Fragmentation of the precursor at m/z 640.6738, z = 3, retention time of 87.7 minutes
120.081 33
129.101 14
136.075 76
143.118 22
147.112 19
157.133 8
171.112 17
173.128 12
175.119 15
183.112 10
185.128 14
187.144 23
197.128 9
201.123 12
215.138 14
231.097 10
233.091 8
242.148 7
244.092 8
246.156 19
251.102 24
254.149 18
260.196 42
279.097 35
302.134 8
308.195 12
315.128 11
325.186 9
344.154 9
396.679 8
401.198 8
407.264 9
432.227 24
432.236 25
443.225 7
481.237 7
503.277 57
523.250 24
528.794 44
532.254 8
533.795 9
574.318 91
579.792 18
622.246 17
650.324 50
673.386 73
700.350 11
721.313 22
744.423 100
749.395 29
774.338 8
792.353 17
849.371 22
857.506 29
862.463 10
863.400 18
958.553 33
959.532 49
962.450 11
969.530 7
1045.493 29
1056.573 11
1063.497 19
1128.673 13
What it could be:
- YDTGGQVAGLTLAVAAGDLK (confidence 99%)
Molecular formula: C84H138N22O29
Calculated mass: 1919.0000 Da
Explained intensity: 61%
Protein: Uncharacterized protein (AXG93_3340s1180, A0A176VTT0)
Location: 27-46
Organism: Marchantia polymorpha
Measured neutral mass: 1919.000 Da
Peak identities:
  129.101 y1-H2O+
  136.075 Y immonium
  143.118 int. VA-CO
  147.112 y1+
  157.133 int. LA-CO
  171.112 int. VA
  185.128 int. LA
  187.144 int. LT-CO
  197.128 int. LT-H2O
  215.138 int. LT
  242.148 int. AGL
  244.092 int. AGD
  251.102 a2+
  260.196 y2+
  279.097 b2+
  315.128 int. AAGD
  344.154 int. TGGQ
  503.277 y5+
  574.318 y6+
  622.246 b6+
  673.386 y7+
  721.313 b7+
  744.423 y8+
  774.338 b8-H2O+
  792.353 b8+
  849.371 b9+
  857.506 y9+
  958.553 y10+
  962.450 b10+
  1045.493 b11-H2O+
  1063.497 b11+

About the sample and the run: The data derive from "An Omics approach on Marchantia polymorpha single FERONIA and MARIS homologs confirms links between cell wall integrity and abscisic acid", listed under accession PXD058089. Source organism: Marchantia polymorpha. Sample conditions: run type: fraction series; material: thallus with rhizoids; pooled conditions: Tak-1, Tak-2, Mpfer-1, Mpmri-1; extract: strong cation exchange fractionation; fraction: SCX fraction 5. Protease: trypsin. Acquisition: HCD on Q Exactive Plus.